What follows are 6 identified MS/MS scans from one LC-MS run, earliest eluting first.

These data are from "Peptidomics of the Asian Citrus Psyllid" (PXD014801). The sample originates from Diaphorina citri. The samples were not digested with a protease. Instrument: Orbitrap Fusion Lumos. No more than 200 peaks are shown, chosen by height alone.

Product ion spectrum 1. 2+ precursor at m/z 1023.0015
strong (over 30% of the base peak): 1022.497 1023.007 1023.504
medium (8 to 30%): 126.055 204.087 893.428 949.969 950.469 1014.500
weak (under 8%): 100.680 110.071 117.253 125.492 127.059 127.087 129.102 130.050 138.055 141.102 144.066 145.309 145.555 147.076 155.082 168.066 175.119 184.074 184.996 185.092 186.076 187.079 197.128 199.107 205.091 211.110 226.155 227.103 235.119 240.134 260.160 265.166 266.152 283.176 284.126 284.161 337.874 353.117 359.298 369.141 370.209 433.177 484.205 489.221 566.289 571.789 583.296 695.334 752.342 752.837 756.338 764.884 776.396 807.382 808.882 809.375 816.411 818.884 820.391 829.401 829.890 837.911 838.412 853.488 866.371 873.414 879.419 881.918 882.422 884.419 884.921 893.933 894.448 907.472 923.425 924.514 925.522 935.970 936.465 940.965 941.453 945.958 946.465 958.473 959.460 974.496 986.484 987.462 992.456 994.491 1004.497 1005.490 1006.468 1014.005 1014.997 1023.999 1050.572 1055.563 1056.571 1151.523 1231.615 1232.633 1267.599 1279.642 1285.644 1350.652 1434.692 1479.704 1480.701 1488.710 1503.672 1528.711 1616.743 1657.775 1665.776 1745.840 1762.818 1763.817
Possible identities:
1. GPKPADEAKRDFSEEQLQ (99%)
Monoisotopic mass: 2043.9861 Da
Precursor error: +1.1 ppm
Protein: Transgelin (LOC103518515, A0A1S3DH29)
Annotation: 127.09 (a2), 130.05 (y1-NH3), 147.08 (y1), 155.08 (b2), 226.16 (int(PK)), 260.16 (y2), 265.17 (b3-H2O), 266.15 (b3-NH3), 283.18 (b3), 284.13 (int(PAD)), 370.21 (y3-H2O), 484.21 (int(PADEA)), 566.29 (b6), 583.30 (b11 2+), 695.33 (b7), 764.88 (b14 2+), 820.39 (b15-H2O 2+), 829.40 (b15 2+), 873.41 (y15-NH3 2+), 881.92 (y15 2+), 882.42 (y15 2+ iso1), 884.42 (b16-H2O 2+), 884.92 (b16-H2O 2+ iso1), 893.43 (b16 2+), 893.93 (b16 2+ iso1), 940.97 (b17-H2O 2+), 941.45 (b17-NH3 2+), 945.96 (y16 2+), 946.47 (y16 2+ iso1), 949.97 (b17 2+), 950.47 (b17 2+ iso1), 994.49 (y17 2+), 1014.01 (prec-H2O 2+), 1014.50 (prec-NH3 2+), 1015.00 (prec-NH3 2+ iso1), 1050.57 (b10), 1151.52 (y9), 1279.64 (y10), 1350.65 (y11), 1479.70 (y12), 1480.70 (y12 iso1), 1528.71 (b14), 1657.78 (b15), 1665.78 (y14), 1762.82 (y15), 1763.82 (y15 iso1)

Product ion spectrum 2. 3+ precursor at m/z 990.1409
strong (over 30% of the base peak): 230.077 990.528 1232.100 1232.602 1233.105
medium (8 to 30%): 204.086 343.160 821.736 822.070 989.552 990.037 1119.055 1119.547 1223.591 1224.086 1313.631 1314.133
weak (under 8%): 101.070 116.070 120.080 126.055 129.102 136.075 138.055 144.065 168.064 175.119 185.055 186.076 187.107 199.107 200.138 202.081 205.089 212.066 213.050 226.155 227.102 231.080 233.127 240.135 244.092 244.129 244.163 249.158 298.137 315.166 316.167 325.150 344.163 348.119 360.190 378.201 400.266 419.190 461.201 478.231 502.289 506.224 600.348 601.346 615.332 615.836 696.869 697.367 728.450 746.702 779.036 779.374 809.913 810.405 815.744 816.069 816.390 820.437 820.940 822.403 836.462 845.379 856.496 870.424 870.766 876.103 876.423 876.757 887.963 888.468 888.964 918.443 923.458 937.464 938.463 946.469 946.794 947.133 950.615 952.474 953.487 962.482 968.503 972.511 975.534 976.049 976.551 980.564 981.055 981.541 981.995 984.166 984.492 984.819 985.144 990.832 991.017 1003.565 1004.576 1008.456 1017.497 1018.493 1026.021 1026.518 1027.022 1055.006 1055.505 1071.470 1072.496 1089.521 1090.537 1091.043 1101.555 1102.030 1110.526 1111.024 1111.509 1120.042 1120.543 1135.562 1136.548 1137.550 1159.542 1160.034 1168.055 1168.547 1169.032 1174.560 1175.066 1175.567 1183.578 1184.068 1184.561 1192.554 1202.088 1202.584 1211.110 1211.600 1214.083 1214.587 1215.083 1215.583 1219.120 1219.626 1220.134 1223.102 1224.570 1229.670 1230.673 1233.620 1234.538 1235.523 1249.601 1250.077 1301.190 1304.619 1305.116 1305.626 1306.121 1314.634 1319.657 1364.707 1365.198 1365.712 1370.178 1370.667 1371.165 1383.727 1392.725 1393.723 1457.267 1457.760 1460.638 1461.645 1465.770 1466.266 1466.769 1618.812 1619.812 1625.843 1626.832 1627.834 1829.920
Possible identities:
1. DNLYPEGEFERPEYPEFQKAERPK (99%)
Monoisotopic mass: 2967.4039 Da
Precursor error: -1.0 ppm
Annotation: 101.07 (imm(Q)), 120.08 (imm(F)), 129.10 (y1-H2O), 136.08 (imm(Y)), 199.11 (int(PE-CO)), 200.14 (int(KA)), 202.08 (a2), 212.07 (b2-H2O), 213.05 (b2-NH3), 226.16 (y2-H2O), 227.10 (int(PE)), 230.08 (b2), 231.08 (b2 iso1), 244.16 (y2), 315.17 (a3), 316.17 (a3 iso1), 325.15 (b3-H2O), 343.16 (b3), 344.16 (b3 iso1), 400.27 (y3), 478.23 (a4), 502.29 (y8 2+), 506.22 (b4), 600.35 (y5), 601.35 (y5 iso1), 615.33 (y10 2+), 615.84 (y10 2+ iso1), 696.87 (y11 2+), 697.37 (y11 2+ iso1), 728.45 (y6), 809.91 (y13 2+), 856.50 (y7), 887.96 (y14 2+), 888.47 (y14 2+ iso1), 888.96 (y14 2+ iso2), 952.47 (y15 2+), 1003.57 (y8), 1004.58 (y8 iso1), 1017.50 (y16-NH3 2+), 1026.02 (y16 2+), 1026.52 (y16 2+ iso1), 1027.02 (y16 2+ iso2), 1090.54 (y17 2+), 1091.04 (y17 2+ iso1), 1110.53 (y18-NH3 2+), 1111.02 (y18-NH3 2+ iso1), 1119.06 (y18 2+), 1119.55 (y18 2+ iso1), 1120.04 (y18 2+ iso2), 1120.54 (y18 2+ iso3), 1174.56 (y19-H2O 2+), 1175.07 (y19-H2O 2+ iso1), 1175.57 (y19-H2O 2+ iso2), 1183.58 (y19 2+), 1223.10 (y20-H2O 2+), 1223.59 (y20-NH3 2+), 1224.09 (y20-NH3 2+ iso1), 1229.67 (y10), 1230.67 (y10 iso1), 1232.10 (y20 2+), 1232.60 (y20 2+ iso1), 1233.11 (y20 2+ iso2), 1304.62 (y21-H2O 2+), 1305.12 (y21-NH3 2+), 1305.63 (y21-NH3 2+ iso1), 1306.12 (y21-NH3 2+ iso2), 1313.63 (y21 2+), 1314.13 (y21 2+ iso1), 1314.63 (y21 2+ iso2), 1370.18 (y22 2+), 1392.73 (y11), 1393.72 (y11 iso1), 1618.81 (y13), 1619.81 (y13 iso1)

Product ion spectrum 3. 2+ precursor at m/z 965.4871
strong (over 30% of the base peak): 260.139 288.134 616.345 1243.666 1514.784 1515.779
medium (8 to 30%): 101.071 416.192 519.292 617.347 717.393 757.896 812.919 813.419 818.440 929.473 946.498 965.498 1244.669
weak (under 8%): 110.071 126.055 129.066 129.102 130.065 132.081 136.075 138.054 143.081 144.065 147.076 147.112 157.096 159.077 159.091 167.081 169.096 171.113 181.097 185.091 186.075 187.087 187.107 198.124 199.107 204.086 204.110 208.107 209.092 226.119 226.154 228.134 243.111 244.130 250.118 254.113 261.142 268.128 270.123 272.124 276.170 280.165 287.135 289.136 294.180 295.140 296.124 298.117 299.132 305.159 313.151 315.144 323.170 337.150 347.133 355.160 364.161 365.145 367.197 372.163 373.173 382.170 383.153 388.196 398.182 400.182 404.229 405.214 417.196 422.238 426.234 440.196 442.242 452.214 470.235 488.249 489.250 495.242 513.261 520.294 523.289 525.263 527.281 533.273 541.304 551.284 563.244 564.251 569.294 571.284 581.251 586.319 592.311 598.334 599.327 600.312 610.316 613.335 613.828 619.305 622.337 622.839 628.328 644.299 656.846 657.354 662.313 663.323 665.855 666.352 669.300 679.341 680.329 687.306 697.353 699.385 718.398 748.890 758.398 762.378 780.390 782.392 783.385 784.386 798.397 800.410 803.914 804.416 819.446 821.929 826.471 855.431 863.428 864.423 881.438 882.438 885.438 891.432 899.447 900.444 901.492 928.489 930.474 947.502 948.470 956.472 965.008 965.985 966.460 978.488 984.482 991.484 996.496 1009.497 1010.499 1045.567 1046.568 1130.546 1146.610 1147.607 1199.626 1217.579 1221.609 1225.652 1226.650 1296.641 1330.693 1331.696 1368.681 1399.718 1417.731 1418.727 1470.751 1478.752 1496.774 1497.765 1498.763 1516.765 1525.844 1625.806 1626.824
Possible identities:
1. TWQPSSPTVQTTPPQFK (99%)
Monoisotopic mass: 1928.9632 Da
Precursor error: -1.9 ppm
Protein: Activating signal cointegrator 1 complex subunit 2 homolog (LOC103508170, A0A1S3CZB2)
Annotation: 101.07 (imm(Q)), 129.10 (y1-H2O), 147.11 (y1), 157.10 (int(PS-CO)), 159.09 (imm(W)), 167.08 (int(PS-H2O)), 171.11 (int(PT-CO)), 181.10 (int(PT-H2O)), 185.09 (int(PS)), 198.12 (int(QP-CO)), 199.11 (int(PT)), 226.12 (int(QP)), 228.13 (int(VQ)), 254.11 (int(PSS-H2O)), 260.14 (a2), 261.14 (a2 iso1), 270.12 (b2-H2O), 272.12 (int(PSS)), 276.17 (y2-H2O), 288.13 (b2), 289.14 (b2 iso1), 294.18 (y2), 295.14 (int(QPS-H2O)), 313.15 (int(QPS)), 315.14 (int(WQ)), 323.17 (int(PPQ)), 373.17 (int(SSPT)), 388.20 (a3), 398.18 (b3-H2O), 400.18 (int(QPSS)), 404.23 (y3-H2O), 405.21 (y3-NH3), 416.19 (b3), 417.20 (b3 iso1), 422.24 (y3), 426.23 (int(PTVQ)), 519.29 (y4), 520.29 (y4 iso1), 523.29 (y9 2+), 527.28 (int(PTVQT)), 569.29 (int(PSSPTV)), 613.34 (y11-H2O 2+), 613.83 (y11-NH3 2+), 616.35 (y5), 617.35 (y5 iso1), 622.34 (y11 2+), 622.84 (y11 2+ iso1), 628.33 (int(PTVQTT)), 656.85 (y12-H2O 2+), 657.35 (y12-H2O 2+ iso1), 665.86 (y12 2+), 666.35 (y12 2+ iso1), 669.30 (b6-H2O), 687.31 (b6), 699.39 (y6-H2O), 717.39 (y6), 718.40 (y6 iso1), 748.89 (y14-H2O 2+), 757.90 (y14 2+), 758.40 (y14 2+ iso1), 812.92 (y15-H2O 2+), 813.42 (y15-H2O 2+ iso1), 818.44 (y7), 819.45 (y7 iso1), 821.93 (y15 2+), 928.49 (y8-H2O), 929.47 (y8-NH3), 930.47 (y8-NH3 iso1), 946.50 (y8), 947.50 (y8 iso1), 984.48 (b9), 1045.57 (y9), 1046.57 (y9 iso1), 1146.61 (y10), 1147.61 (y10 iso1), 1225.65 (y11-H2O), 1226.65 (y11-H2O iso1), 1243.67 (y11), 1244.67 (y11 iso1), 1330.69 (y12), 1331.70 (y12 iso1), 1399.72 (y13-H2O), 1417.73 (y13), 1418.73 (y13 iso1), 1496.77 (y14-H2O), 1497.77 (y14-NH3), 1498.76 (y14-NH3 iso1), 1514.78 (y14), 1515.78 (y14 iso1), 1625.81 (y15-NH3)

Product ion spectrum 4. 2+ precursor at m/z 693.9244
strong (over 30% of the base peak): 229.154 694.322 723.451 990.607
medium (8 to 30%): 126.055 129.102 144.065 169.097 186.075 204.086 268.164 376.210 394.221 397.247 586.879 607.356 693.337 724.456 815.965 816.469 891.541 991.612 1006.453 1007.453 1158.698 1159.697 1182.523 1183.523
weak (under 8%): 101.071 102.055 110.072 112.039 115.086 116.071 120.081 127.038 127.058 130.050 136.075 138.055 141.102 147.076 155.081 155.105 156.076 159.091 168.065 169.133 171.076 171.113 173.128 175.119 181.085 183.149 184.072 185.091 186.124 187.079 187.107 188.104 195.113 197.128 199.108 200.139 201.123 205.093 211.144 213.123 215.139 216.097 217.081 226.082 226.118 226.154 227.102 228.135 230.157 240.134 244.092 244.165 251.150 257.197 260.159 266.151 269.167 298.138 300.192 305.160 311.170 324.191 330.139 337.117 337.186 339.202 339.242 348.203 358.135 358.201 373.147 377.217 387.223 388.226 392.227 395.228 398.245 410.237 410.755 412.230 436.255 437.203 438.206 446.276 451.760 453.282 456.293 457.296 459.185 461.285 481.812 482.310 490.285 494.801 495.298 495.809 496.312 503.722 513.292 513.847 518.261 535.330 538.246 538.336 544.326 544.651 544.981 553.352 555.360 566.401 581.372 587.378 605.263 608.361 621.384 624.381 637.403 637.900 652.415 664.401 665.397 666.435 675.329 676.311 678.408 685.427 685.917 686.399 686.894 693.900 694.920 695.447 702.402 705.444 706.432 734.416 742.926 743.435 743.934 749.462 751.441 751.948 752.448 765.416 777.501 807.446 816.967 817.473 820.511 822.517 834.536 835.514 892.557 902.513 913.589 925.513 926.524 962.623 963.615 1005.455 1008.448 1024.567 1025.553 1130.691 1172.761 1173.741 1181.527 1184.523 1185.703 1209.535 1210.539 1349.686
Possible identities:
1. GKKAAPAVPAVPAPI (99%)
Monoisotopic mass: 1385.8395 Da
Precursor error: -3.8 ppm
Annotation: 169.10 (b2-NH3), 169.13 (int(VP-CO)), 171.11 (int(AV)), 186.12 (b2), 197.13 (int(VP)), 200.14 (int(KA)), 211.14 (y2-H2O), 229.15 (y2), 230.16 (y2 iso1), 240.13 (int(AAP)), 257.20 (int(KK)), 266.15 (int(PAP)), 268.16 (int(PAV)), 269.17 (int(PAV) iso1), 300.19 (y3), 311.17 (int(AAPA)), 339.20 (int(APAV)), 397.25 (y4), 410.76 (b9 2+), 436.26 (int(PAVPA)), 446.28 (b10 2+), 456.29 (b5), 457.30 (b5 iso1), 495.81 (b11 2+), 496.31 (y5), 535.33 (b6-H2O), 553.35 (b6), 607.36 (b7-NH3), 608.36 (b7-NH3 iso1), 624.38 (b7), 664.40 (y7), 705.44 (b8-H2O), 723.45 (b8), 724.46 (b8 iso1), 820.51 (b9), 891.54 (b10), 990.61 (b11), 991.61 (b11 iso1), 1158.70 (b13), 1159.70 (b13 iso1)

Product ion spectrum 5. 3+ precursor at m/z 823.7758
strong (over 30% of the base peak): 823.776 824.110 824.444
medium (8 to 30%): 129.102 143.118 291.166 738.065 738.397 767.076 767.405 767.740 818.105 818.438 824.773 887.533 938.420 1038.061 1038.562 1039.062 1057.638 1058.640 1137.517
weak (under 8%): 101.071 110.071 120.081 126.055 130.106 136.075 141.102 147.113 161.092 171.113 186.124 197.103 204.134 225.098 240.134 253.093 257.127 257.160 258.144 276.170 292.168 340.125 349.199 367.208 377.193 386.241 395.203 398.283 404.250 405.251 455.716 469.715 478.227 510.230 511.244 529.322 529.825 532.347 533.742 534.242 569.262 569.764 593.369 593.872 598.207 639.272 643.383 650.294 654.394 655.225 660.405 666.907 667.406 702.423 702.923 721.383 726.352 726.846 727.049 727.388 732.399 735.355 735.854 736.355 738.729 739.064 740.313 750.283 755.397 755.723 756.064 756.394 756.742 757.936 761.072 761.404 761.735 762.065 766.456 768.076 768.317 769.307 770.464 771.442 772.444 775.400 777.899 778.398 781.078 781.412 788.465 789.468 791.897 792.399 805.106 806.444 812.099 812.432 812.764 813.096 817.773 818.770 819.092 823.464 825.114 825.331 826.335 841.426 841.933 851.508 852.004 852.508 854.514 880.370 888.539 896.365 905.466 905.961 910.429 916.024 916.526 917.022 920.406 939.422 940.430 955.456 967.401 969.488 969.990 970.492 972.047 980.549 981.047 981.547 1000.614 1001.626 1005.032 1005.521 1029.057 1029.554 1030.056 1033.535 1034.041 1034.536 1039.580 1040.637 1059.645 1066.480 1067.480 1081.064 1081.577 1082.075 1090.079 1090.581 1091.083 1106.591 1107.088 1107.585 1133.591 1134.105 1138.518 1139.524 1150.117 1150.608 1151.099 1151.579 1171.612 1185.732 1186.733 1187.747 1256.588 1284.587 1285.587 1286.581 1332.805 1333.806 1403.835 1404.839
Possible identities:
1. GISHDEEGLQAFKGLVQQKLSGK (99%)
Monoisotopic mass: 2468.3023 Da
Precursor error: +1.3 ppm
Protein: Glutathione S-transferase 1 (LOC103512792, A0A1S4EFV7)
Annotation: 101.07 (imm(Q)), 110.07 (imm(H)), 120.08 (imm(F)), 129.10 (y1-H2O), 130.11 (y1-H2O iso1), 143.12 (a2), 147.11 (y1), 171.11 (b2), 186.12 (y2-H2O), 197.10 (int(SH-CO)), 204.13 (y2), 225.10 (int(SH)), 240.13 (b3-H2O), 253.09 (int(HD)), 257.16 (int(QK)), 258.14 (b3), 276.17 (int(FK)), 291.17 (y3), 292.17 (y3 iso1), 340.13 (int(SHD)), 367.21 (a4), 377.19 (b4-H2O), 386.24 (y4-H2O), 395.20 (b4), 404.25 (y4), 405.25 (y4 iso1), 469.72 (b9 2+), 510.23 (b5), 529.32 (y10 2+), 529.83 (y10 2+ iso1), 532.35 (y5), 533.74 (b10 2+), 534.24 (b10 2+ iso1), 569.26 (b11 2+), 569.76 (b11 2+ iso1), 593.37 (y11 2+), 593.87 (y11 2+ iso1), 639.27 (b6), 643.38 (y6-NH3), 660.41 (y6), 666.91 (y12 2+), 667.41 (y12 2+ iso1), 702.42 (y13 2+), 702.92 (y13 2+ iso1), 726.35 (b14-H2O 2+), 735.36 (b14 2+), 735.85 (b14 2+ iso1), 736.36 (b14 2+ iso2), 738.07 (y20 3+), 738.40 (y20 3+ iso1), 738.73 (y20 3+ iso2), 739.06 (y20 3+ iso3), 757.94 (y14-NH3 2+), 766.46 (y14 2+), 767.08 (y21 3+), 767.41 (y21 3+ iso1), 767.74 (y21 3+ iso2), 768.08 (y21 3+ iso3), 768.32 (b7), 771.44 (y7-NH3), 772.44 (y7-NH3 iso1), 788.47 (y7), 789.47 (y7 iso1), 791.90 (b15 2+), 792.40 (b15 2+ iso1), 817.77 (prec-H2O 3+), 818.11 (prec-NH3 3+), 818.44 (prec-NH3 3+ iso1), 818.77 (prec-NH3 3+ iso2), 823.78 (prec 3+), 824.11 (prec 3+ iso1), 824.44 (prec 3+ iso2), 824.77 (prec 3+ iso3), 841.43 (b16 2+), 841.93 (b16 2+ iso1), 851.51 (y16 2+), 852.00 (y16 2+ iso1), 852.51 (y16 2+ iso2), 887.53 (y8), 888.54 (y8 iso1), 905.47 (b17 2+), 905.96 (b17 2+ iso1), 910.43 (a9), 916.02 (y17 2+), 916.53 (y17 2+ iso1), 917.02 (y17 2+ iso2), 920.41 (b9-H2O), 938.42 (b9), 939.42 (b9 iso1), 940.43 (b9 iso2), 969.49 (b18 2+), 969.99 (b18 2+ iso1), 970.49 (b18 2+ iso2), 980.55 (y18 2+), 981.05 (y18 2+ iso1), 981.55 (y18 2+ iso2), 1000.61 (y9), 1001.63 (y9 iso1), 1029.06 (y19-H2O 2+), 1029.55 (y19-NH3 2+), 1030.06 (y19-NH3 2+ iso1), 1033.54 (b19 2+), 1034.04 (b19 2+ iso1), 1034.54 (b19 2+ iso2), 1038.06 (y19 2+), 1038.56 (y19 2+ iso1), 1039.06 (y19 2+ iso2), 1057.64 (y10), 1058.64 (y10 iso1), 1059.65 (y10 iso2), 1066.48 (b10), 1067.48 (b10 iso1), 1081.06 (b20-H2O 2+), 1090.08 (b20 2+), 1090.58 (b20 2+ iso1), 1091.08 (b20 2+ iso2), 1106.59 (y20 2+), 1107.09 (y20 2+ iso1), 1107.59 (y20 2+ iso2), 1133.59 (b21 2+), 1137.52 (b11), 1138.52 (b11 iso1), 1139.52 (b11 iso2), 1185.73 (y11), 1186.73 (y11 iso1), 1256.59 (a12), 1284.59 (b12), 1285.59 (b12 iso1), 1286.58 (b12 iso2), 1332.81 (y12), 1333.81 (y12 iso1), 1403.84 (y13), 1404.84 (y13 iso1)

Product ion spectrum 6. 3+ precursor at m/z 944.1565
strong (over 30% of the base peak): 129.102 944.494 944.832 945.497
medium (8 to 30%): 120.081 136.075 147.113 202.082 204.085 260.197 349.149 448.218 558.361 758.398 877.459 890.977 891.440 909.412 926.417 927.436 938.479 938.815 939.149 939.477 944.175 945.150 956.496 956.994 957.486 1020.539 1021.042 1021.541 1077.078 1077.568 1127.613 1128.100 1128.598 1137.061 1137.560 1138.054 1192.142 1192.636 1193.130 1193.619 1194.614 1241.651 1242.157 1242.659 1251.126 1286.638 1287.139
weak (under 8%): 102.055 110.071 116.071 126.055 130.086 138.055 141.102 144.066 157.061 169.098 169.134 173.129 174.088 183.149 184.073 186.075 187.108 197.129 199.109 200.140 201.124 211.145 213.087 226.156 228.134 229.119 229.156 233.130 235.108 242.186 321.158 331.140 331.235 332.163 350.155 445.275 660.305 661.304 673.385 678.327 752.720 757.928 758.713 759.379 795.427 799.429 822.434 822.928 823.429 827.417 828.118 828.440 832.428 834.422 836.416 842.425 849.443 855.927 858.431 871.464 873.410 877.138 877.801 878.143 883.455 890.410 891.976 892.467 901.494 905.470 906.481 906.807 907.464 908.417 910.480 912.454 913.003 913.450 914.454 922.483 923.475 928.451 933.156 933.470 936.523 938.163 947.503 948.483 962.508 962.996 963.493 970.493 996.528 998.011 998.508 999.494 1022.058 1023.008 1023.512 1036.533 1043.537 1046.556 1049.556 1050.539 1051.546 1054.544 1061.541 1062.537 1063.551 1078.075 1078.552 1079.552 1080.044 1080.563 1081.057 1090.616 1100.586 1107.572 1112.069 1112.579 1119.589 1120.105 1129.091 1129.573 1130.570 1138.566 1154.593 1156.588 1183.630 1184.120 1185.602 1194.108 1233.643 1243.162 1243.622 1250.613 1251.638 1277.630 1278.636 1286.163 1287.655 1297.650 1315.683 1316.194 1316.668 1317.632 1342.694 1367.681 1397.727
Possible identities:
1. NSFVETIKMHEQRIMEAIDLNAIK (99%)
Monoisotopic mass: 2829.4517 Da
Precursor error: -1.4 ppm
Protein: Allergen Cr-PI (LOC103514781, A0A1S4EI64)
Annotation: 102.06 (imm(E)), 110.07 (imm(H)), 120.08 (imm(F)), 129.10 (y1-H2O), 130.09 (y1-NH3), 147.11 (y1), 174.09 (a2), 184.07 (b2-H2O), 200.14 (int(LN-CO)), 201.12 (int(VE-CO)), 202.08 (b2), 228.13 (int(LN)), 229.12 (int(VE)), 235.11 (int(SF)), 242.19 (y2-H2O), 260.20 (y2), 321.16 (a3), 331.14 (b3-H2O), 331.24 (y3), 349.15 (b3), 350.16 (b3 iso1), 445.28 (y4), 448.22 (b4), 558.36 (y5), 660.31 (b6-H2O), 661.30 (b6-H2O iso1), 673.39 (y6), 757.93 (y13 2+), 822.43 (y14 2+), 877.14 (y22 3+), 890.98 (y15 2+), 901.49 (b8-H2O), 938.16 (prec-H2O 3+), 938.48 (prec-NH3 3+), 938.82 (prec-NH3 3+ iso1), 939.15 (prec-NH3 3+ iso2), 939.48 (prec-NH3 3+ iso3), 947.50 (y16-H2O 2+), 956.50 (y16 2+), 956.99 (y16 2+ iso1), 1020.54 (y17 2+), 1021.04 (y17 2+ iso1), 1021.54 (y17 2+ iso2), 1023.01 (b17 2+), 1023.51 (b17 2+ iso1), 1050.54 (b9), 1051.55 (b9 iso1), 1077.08 (y18 2+), 1079.55 (b18 2+), 1080.04 (b18 2+ iso1), 1100.59 (y10-NH3), 1127.61 (y19 2+), 1137.06 (b19 2+), 1137.56 (b19 2+ iso1), 1138.05 (b19 2+ iso2), 1183.63 (y20-NH3 2+), 1192.14 (y20 2+), 1192.64 (y20 2+ iso1), 1193.13 (y20 2+ iso2), 1241.65 (y21 2+), 1242.16 (y21 2+ iso1), 1242.66 (y21 2+ iso2), 1243.16 (y21 2+ iso3), 1250.61 (b21 2+), 1277.63 (b22-NH3 2+), 1286.16 (b22 2+), 1342.69 (b23 2+)